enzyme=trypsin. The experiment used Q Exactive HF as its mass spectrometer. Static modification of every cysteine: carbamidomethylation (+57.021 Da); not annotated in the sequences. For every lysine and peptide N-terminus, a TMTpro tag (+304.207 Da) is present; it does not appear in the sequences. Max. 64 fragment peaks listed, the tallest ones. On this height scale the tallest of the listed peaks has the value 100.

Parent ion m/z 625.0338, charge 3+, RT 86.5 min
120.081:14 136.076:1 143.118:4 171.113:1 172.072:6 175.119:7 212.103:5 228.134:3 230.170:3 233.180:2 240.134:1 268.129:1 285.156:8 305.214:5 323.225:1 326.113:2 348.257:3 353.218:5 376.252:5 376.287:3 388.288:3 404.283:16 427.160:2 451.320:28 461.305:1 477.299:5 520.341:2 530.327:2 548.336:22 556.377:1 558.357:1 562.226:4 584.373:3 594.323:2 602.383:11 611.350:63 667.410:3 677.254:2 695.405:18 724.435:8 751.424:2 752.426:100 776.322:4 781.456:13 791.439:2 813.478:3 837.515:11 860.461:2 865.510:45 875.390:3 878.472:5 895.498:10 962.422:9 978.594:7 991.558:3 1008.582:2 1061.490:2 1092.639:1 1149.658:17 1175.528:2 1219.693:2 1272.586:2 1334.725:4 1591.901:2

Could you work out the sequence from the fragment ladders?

For precursor m/z 625.0338 and charge 3+: neutral mass 1872.080 Da.

y ladder, read from the C-terminal end, beginning with water plus a proton (19.018):
y1 451.320: +432.302 = K(+304.21)
y2 611.350: +160.030 = C(+57.02)
y3 724.435: +113.085 = L/I
y4 781.456: +57.021 = G
y5 895.498: +114.042 = N
y6 1008.582: +113.084 = L/I
The gap from the last y ion to the whole peptide (MH+) is 864.50, which corresponds to an unassigned stretch

b ions in order from the N-terminus, measured from a proton (1.007):
b1 376.252: +375.245 = A with the terminal +304.21
b2 477.299: +101.047 = T
b3 548.336: +71.037 = A
b4 695.405: +147.069 = F
b5 752.426: +57.021 = G
b6 865.510: +113.084 = L/I
b7 978.594: +113.084 = L/I
b8 1092.639: +114.045 = N
b9 1149.658: +57.019 = G
Subtract the last b ion from the whole peptide (MH+, less water): 705.42 = an unassigned stretch

ATAFGILNGLCK, calculated mass 1872.079 Da, is the peptide that was matched. The ladders do not distinguish L from I.

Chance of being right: 0.99
Explained peaks: 752.43 = b5, 611.35 = y2, 865.51 = b6, 451.32 = y1, 548.34 = b3, 695.41 = b4, 1149.66 = b9, 120.08 = imm(F), 781.46 = y4, 837.52 = a6, 895.50 = y5, 285.16 = internal LNG, 724.44 = y3, 978.59 = b7, 172.07 = internal NG, 305.21 = cleaved tag, 477.30 = b2, 376.25 = b1, 878.47 = y5-NH3, 143.12 = internal GI-CO, 667.41 = a4, 348.26 = a1, 228.13 = internal LN, 991.56 = y6-NH3, 520.34 = a3, 594.32 = y2-NH3, 530.33 = b3-H2O, 1008.58 = y6, 1092.64 = b8, 171.11 = internal GI